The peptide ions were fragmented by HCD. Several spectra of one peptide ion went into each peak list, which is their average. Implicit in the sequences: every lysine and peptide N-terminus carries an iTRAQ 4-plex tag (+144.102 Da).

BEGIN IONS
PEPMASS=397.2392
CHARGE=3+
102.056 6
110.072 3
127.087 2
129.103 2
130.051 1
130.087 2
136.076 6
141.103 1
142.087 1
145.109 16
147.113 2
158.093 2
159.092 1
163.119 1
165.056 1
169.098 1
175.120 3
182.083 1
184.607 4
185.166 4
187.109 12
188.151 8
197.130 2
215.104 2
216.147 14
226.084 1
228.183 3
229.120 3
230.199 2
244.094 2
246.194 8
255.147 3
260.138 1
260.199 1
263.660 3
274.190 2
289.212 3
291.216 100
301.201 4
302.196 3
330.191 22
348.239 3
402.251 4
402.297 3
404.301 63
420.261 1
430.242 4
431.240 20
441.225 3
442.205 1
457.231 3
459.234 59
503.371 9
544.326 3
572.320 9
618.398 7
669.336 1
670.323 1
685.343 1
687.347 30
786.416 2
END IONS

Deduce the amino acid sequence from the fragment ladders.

Precursor neutral mass is 1188.696 Da (m/z 397.2392, charge state 3+).

y ladder from the C-terminus, baseline water + proton = 19.018:
y1 291.216: +272.198 = K(+144.10)
y2 404.301: +113.085 = L/I
y3 503.371: +99.070 = V
y4 618.398: +115.027 = D
How far from the last y ion to MH+? 571.31 = a stretch of undetermined residues

b series, read from the N-terminus, beginning at a proton (1.007):
b1 216.147: +215.140 = A with the terminal +144.10
b2 330.191: +114.044 = N
b3 459.234: +129.043 = E
b4 572.320: +113.086 = L/I
b5 687.347: +115.027 = D
b6 786.416: +99.069 = V
Gap from the last b ion to MH+ - H2O: 385.28 = maybe K(+144.10) + L/I; order not shown

The assignment is ANELDVLK, and calculation gives its mass as 1188.696 Da. These steps cannot tell L from I.

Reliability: 99%
Peak identities:
| m/z | ion |
|---|---|
| 291.216 | y1 |
| 404.301 | y2 |
| 459.234 | b3 |
| 687.347 | b5 |
| 330.191 | b2 |
| 431.240 | a3 |
| 145.109 | whole tag |
| 216.147 | b1 |
| 187.109 | internal-DV-CO |
| 572.320 | b4 |
| 503.371 | y3 |
| 188.151 | a1 |
| 618.398 | y4 |
| 102.056 | immonium E |
| 441.225 | b3-H2O |
| 229.120 | internal-LD |
| 302.196 | a2 |
| 544.326 | a4 |
| 457.231 | internal-ELDV |
| 786.416 | b6 |
| 215.104 | internal-DV |
| 244.094 | internal-NE |
| 274.190 | y1-NH3 |
| 669.336 | b5-H2O |
| 670.323 | b5-NH3 |
| 226.084 | internal-NE-H2O |
| 442.205 | b3-NH3 |